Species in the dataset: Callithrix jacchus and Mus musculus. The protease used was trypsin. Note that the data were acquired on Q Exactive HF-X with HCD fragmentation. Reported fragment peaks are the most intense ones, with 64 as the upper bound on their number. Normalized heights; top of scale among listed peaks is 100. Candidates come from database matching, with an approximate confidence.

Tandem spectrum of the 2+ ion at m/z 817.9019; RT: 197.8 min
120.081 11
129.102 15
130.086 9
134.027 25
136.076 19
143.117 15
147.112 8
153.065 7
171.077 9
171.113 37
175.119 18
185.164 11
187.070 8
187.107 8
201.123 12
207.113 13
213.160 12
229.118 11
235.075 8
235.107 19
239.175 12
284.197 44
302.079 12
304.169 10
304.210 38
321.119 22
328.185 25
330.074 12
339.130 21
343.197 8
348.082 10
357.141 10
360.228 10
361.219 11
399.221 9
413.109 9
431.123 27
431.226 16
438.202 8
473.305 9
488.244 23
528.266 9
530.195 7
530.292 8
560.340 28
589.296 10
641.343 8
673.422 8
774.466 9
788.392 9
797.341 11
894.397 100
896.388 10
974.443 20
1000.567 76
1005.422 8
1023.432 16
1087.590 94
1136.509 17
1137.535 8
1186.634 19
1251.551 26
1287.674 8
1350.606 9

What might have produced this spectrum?
EGC(+58.01)TVSPETISLNVK
Estimated probability: 99%

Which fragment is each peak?
147.112 y1 | 360.228 y3 | 473.305 y4 | 560.340 y5 | 673.422 y6 | 774.466 y7 | 1000.567 y9 | 1087.590 y10 | 187.070 b2 | 348.082 b3 | 129.102 y1-H2O | 130.086 y1-NH3 | 343.197 y3-NH3 | 330.074 b3-H2O | 431.123 b4-H2O | 530.195 b5-H2O | 528.266 int. PETIS | 641.343 int. PETISL

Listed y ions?
y1, y3, y4, y5, y6, y7, y9 and y10.

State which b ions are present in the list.
b2 and b3.